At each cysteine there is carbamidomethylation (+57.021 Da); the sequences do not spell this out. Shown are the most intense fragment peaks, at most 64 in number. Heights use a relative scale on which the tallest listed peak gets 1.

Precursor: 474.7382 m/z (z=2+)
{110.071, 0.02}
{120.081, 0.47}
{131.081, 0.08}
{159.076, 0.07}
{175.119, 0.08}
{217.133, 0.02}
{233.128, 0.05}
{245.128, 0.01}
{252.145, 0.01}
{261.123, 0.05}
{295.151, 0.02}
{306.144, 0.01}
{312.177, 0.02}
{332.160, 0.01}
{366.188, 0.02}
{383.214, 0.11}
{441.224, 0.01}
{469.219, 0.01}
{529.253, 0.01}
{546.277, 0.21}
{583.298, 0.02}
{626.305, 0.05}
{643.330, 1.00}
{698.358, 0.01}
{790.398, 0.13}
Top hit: SAFPYAHR (prob. 99%)
Precursor error: +0.5 ppm
Intensity explained: 98%
Backbone bonds with an ion: 6 of 7
Order taken from the database: S1-A2
Fragment annotation:
mz,ion
175.119,y1
312.177,y2
383.214,y3
546.277,y4
643.330,y5
790.398,y6
159.076,b2
306.144,b3
295.151,y2-NH3
366.188,y3-NH3
529.253,y4-NH3
626.305,y5-NH3
131.081,a2
217.133,int. FP-CO
233.128,int. PY-CO
245.128,int. FP
261.123,int. PY
332.160,int. PYA
469.219,int. PYAH
110.071,imm. H
120.081,imm. F

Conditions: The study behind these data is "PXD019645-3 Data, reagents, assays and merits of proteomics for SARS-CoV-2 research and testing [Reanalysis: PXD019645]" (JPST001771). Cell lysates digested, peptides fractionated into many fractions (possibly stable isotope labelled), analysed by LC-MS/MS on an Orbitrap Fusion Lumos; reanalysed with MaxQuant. The sample: material: cells. Enzyme used for proteolysis: trypsin. Instrument | Orbitrap Fusion Lumos.